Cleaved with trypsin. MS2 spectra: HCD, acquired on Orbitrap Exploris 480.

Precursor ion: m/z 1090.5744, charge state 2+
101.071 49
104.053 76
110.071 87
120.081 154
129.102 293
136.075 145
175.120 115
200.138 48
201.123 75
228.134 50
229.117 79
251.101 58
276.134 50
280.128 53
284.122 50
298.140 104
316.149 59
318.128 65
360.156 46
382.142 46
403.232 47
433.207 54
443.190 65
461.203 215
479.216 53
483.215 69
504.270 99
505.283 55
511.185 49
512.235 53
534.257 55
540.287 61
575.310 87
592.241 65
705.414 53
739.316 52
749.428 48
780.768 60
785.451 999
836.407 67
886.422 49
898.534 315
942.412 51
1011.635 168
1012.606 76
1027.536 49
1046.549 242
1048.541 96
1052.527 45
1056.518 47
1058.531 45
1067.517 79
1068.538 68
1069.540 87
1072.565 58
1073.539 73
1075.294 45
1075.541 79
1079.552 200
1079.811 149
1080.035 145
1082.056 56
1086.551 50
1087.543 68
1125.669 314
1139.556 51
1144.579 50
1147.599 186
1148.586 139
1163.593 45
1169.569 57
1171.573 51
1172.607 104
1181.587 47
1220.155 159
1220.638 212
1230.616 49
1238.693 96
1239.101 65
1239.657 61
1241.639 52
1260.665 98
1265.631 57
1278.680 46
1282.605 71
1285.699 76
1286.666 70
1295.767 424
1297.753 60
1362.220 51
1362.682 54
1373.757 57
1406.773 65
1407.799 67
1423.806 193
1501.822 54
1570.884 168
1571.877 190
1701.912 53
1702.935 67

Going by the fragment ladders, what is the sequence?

Precursor: m/z 1090.5744; charge: 2+; neutral mass: 2179.134 Da.

y series, C-terminal residue first, counted from water plus a proton (19.018):
y1 175.120: +156.102 = R
y3 403.232: +228.112 = tentatively D + L/I, or E + V, or M + P, order unknown
y4 504.270: +101.038 = T
y5 575.310: +71.040 = A
y7 785.451: +210.141 = tentatively L/I + P, order unknown
y8 898.534: +113.083 = L/I
y9 1011.635: +113.101 = L/I
y10 1125.669: +114.034 = N
y12 1295.767: +170.098 = tentatively A + V, or G + L/I, order unknown
y13 1423.806: +128.039 = Q
y14 1570.884: +147.078 = F
y15 1701.912: +131.028 = M
From the last y ion to the whole peptide (MH+): 478.23 = an unread stretch

b ladder, read from the N-terminal end, beginning with a proton (1.007):
b2 229.117: +228.110 = tentatively D + L/I, or E + V, or M + P, order unknown
b3 316.149: +87.032 = S
b4 479.216: +163.067 = Y
b(n) 942.412: +463.196 = an unread stretch
b(n) 1282.605: +340.193 = an unread stretch

Between the cleavages of b 942.412 and y 1295.767, by the precursor mass: 57.03 = G
Between the cleavages of b 942.412 and y 1125.669, by the precursor mass: 113.07 = L/I

These steps get as far as [228.110]SYMFQGLNLL[210.141]AT[228.112]R, leaving the gaps open. Read L as L or I.

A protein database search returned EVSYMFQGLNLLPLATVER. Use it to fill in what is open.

The gap of 228.110 is EV, calculated 228.111.
The gap of 210.141 is PL, calculated 210.137.
The gap of 228.112 is VE, calculated 228.111.
Whole peptide: calculated 2179.135 Da, measured 2179.134.

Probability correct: 99%
Explained peaks: immonium Q = 101.071, immonium M = 104.053, immonium F = 120.081, immonium Y = 136.075, y1 = 175.120, int LN-CO = 200.138, a2 = 201.123, int LN = 228.134, b2 = 229.117, int SY = 251.101, int FQ = 276.134, b3-H2O = 298.140, b3 = 316.149, int SYM = 382.142, y3 = 403.232, b4-H2O = 461.203, b4 = 479.216, y4 = 504.270, y5 = 575.310, b5-H2O = 592.241, b6-H2O = 739.316, y7 = 785.451, y8 = 898.534, b8 = 942.412, y9 = 1011.635, precursor-NH3^2+ = 1082.056, y10 = 1125.669, b11 = 1282.605, y12 = 1295.767, y13-NH3 = 1406.773, y13 = 1423.806, y14 = 1570.884, y14 M+1 = 1571.877, y15 = 1701.912